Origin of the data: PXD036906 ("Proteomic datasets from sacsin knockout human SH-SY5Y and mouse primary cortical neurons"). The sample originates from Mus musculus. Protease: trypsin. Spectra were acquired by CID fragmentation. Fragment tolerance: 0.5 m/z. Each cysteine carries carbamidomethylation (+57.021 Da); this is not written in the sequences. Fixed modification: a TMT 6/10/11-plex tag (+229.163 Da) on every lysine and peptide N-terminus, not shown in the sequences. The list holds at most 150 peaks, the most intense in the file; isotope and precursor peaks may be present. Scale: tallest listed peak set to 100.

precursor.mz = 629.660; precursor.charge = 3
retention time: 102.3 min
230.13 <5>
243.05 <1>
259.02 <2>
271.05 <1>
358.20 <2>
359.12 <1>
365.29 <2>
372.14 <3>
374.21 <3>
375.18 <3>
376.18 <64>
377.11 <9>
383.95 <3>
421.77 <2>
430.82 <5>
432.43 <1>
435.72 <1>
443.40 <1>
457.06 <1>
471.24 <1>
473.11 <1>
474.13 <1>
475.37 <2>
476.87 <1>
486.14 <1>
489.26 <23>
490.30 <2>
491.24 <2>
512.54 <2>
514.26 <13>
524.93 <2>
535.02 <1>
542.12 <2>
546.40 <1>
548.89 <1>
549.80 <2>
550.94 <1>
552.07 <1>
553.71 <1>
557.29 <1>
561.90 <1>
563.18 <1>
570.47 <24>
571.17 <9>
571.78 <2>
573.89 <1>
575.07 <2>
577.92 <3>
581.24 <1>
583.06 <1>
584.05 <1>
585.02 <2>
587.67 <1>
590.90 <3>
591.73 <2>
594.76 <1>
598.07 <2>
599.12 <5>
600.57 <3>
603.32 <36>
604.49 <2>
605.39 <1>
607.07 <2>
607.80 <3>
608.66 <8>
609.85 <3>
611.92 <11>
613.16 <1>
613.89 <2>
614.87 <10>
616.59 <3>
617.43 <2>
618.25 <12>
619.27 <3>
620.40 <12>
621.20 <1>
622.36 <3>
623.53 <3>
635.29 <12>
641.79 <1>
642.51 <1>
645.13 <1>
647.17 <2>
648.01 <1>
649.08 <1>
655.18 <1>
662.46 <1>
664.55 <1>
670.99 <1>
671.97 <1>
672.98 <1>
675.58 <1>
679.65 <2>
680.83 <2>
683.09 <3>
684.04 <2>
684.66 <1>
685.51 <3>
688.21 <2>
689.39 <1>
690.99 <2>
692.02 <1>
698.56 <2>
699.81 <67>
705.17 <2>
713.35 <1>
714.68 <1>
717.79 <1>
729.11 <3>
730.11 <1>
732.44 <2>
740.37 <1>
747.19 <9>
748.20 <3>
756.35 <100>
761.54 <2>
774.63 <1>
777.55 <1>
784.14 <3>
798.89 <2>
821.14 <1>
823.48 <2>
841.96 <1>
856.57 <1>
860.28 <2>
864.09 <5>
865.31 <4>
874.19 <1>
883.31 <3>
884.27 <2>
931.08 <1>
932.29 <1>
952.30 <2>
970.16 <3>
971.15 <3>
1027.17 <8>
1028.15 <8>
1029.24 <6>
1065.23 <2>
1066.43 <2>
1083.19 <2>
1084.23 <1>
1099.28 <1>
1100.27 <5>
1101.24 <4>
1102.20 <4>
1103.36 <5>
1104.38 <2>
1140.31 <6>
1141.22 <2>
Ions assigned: y1 = 376.18; y2 = 489.26; y3 = 618.25; y4 = 747.19; y5 = 860.28; y5 2+ = 430.82; b5 = 864.09; b6 = 1027.17; b6 2+ = 514.26; b7 = 1140.31; b7 2+ = 570.47; b9 2+ = 699.81; b10 2+ = 756.35; b8 2+ or y8 2+ = 635.29; y1 iso1 = 377.11; y2 iso1 = 490.30; y4 iso1 = 748.20; b7 iso1 = 1141.22
Peptide matches:
- EMENMYIEELK, 0.99
Explained intensity: 52% | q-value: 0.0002 | Protein: Calcium-dependent secretion activator 1 (Cadps, Q80TJ1) | Location: 332-342 | Species: Mus musculus | Measured neutral mass: 1885.958 Da